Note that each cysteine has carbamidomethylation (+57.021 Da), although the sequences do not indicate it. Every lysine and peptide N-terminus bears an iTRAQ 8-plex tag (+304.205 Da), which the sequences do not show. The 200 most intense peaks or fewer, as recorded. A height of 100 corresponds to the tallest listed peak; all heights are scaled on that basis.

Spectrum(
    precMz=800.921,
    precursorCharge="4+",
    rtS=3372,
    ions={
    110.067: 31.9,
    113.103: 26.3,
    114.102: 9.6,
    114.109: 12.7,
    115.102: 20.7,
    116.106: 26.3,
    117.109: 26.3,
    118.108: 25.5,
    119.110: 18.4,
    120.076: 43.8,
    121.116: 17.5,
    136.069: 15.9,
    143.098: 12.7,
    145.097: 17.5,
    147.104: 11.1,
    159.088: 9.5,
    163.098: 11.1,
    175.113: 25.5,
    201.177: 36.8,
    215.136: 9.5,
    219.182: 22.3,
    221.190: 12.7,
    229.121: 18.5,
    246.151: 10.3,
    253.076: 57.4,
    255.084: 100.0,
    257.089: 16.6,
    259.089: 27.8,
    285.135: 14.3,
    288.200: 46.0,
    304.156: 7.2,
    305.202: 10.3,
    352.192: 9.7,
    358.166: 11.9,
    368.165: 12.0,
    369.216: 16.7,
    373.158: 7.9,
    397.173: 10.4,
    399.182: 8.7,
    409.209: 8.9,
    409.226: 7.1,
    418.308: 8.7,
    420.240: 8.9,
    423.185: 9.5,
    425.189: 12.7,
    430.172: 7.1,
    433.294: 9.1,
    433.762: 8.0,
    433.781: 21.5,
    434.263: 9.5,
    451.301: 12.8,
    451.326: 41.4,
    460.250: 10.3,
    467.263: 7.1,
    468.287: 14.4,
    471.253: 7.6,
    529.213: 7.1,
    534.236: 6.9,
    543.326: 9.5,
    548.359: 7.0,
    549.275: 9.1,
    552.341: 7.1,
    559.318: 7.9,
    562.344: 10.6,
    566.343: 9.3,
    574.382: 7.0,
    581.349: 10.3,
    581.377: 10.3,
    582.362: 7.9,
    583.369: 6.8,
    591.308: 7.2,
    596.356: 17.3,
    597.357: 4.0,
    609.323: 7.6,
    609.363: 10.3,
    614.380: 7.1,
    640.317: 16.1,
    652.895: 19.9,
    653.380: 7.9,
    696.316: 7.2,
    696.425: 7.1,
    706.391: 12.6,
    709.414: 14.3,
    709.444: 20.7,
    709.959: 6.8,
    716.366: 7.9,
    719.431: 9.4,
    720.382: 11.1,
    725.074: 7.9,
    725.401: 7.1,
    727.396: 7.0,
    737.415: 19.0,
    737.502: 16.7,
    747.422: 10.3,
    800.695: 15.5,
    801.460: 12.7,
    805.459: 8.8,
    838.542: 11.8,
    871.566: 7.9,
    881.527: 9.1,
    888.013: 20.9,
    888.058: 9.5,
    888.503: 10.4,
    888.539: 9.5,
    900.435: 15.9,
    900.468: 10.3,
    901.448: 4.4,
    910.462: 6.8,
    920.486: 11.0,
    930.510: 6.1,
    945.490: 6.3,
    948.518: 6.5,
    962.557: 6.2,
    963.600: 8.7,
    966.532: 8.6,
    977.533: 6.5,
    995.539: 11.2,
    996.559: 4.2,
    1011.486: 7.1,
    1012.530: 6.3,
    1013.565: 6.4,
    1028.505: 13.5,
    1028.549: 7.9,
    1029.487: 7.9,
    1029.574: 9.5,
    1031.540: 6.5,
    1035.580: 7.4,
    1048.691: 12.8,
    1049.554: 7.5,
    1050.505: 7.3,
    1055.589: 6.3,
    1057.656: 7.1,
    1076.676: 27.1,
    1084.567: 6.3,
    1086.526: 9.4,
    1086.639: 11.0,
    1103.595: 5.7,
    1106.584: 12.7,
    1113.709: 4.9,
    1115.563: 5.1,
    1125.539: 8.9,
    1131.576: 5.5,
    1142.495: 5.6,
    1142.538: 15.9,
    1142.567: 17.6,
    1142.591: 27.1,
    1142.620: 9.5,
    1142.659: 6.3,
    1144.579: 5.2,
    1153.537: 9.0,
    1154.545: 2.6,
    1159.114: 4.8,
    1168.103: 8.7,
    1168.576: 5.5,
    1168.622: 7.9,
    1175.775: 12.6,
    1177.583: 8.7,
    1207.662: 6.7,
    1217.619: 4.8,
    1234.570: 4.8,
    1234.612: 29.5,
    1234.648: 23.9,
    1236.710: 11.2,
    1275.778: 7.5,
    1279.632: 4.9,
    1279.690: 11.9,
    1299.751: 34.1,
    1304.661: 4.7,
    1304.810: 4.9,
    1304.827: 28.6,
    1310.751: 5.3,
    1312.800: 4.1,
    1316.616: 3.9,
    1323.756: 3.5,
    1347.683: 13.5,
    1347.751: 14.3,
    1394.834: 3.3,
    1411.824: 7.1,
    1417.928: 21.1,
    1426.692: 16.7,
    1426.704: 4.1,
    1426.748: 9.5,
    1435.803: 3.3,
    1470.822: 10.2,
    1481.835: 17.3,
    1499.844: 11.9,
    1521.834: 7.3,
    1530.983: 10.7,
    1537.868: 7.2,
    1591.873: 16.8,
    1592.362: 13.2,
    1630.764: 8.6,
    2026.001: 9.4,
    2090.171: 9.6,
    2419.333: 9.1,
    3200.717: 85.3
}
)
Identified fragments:
409.23  y3+ +YAR
900.47  y7+
1028.51  y8+ +Q
1142.57  y9+ +N
1279.63  y10+ +H
640.32  y10++
1426.69  y11+ +F
2026.00  y16+
1168.10  y19++ +PLV
737.50  b1+ +K
433.78  b2++ +E
963.60  b3+ +P
1076.68  b4+ +L
1175.78  b5+ +V
1304.83  b6+ +E
652.90  b6++
709.44  b7++ +L
1530.98  b8+ +I
888.01  b10++ +ED
725.07  b13+++ +FHN
720.38  y6-NH3+
1011.49  y8-NH3+
1125.54  y9-NH3+
1142.62  b14-NH3++
3200.72  precursor+
113.10  reporter
114.10  reporter
114.11  reporter
115.10  reporter
116.11  reporter
117.11  reporter
118.11  reporter
119.11  reporter
121.12  reporter
Ranking:
#1 KEPLVELIEDFHNQYQSLYAR	99%
Modifications: only the fixed ones | Calculated monoisotopic mass: 3199.7127 Da | Intensity explained: 24% | Bond coverage: 14 of 20 | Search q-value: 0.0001 | Measured neutral mass: 3199.655 Da | Order not shown by the fragments: E9-D10, Y15-L18, Y19-R21

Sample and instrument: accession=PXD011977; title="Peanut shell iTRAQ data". The sample was sourced from Arachis hypogaea. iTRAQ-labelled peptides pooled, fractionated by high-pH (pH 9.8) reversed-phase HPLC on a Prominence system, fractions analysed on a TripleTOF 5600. Protein digestion was performed with trypsin. Mass spectrometer used: TripleTOF 5600.